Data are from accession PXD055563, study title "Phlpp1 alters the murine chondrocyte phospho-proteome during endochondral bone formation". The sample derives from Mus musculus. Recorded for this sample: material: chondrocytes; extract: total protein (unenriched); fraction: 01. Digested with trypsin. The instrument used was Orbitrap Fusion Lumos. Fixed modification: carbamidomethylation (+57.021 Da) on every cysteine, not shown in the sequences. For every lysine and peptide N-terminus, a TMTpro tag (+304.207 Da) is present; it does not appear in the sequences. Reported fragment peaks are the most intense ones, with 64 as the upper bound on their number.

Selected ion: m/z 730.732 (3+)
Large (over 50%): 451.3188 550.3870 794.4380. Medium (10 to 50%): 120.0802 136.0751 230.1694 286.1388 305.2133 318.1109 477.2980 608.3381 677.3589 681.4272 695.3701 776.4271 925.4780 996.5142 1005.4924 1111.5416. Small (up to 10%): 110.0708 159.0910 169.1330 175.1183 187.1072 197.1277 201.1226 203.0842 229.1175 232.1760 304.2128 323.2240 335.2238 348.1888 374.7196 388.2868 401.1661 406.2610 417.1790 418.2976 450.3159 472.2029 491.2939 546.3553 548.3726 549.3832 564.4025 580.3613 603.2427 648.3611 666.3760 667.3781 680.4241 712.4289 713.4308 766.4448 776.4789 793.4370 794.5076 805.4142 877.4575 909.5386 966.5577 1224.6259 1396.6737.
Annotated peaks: {"y1": 451.3188, "y2": 550.3870, "y3": 681.4272, "y4": 794.5076, "y5": 909.5386, "y6": 966.5577, "b1": 406.2610, "b2": 477.2980, "b3": 608.3381, "b4": 695.3701, "b5": 794.4380, "b6": 925.4780, "b7": 996.5142, "b8": 1111.5416, "b9": 1224.6259, "b11": 1396.6737, "b4-H2O": 677.3589, "b5-H2O": 776.4271, "a4": 667.3781, "a5": 766.4448, "internal SV": 187.1072, "internal DL-CO": 201.1226, "internal AM": 203.0842, "internal DL": 229.1175, "internal DLG": 286.1388, "internal MAD": 318.1109, "internal DLGD": 401.1661, "internal VMAD": 417.1790, "tag ion": 305.2133}
Candidates, best first:
1) TAMSVMADLGDLMVK: 99%
Mods: only the fixed ones | Calculated monoisotopic mass: 2189.1755 Da | Intensity explained: 82% | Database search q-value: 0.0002 | Organism: Mus musculus | Precursor neutral mass: 2189.174 Da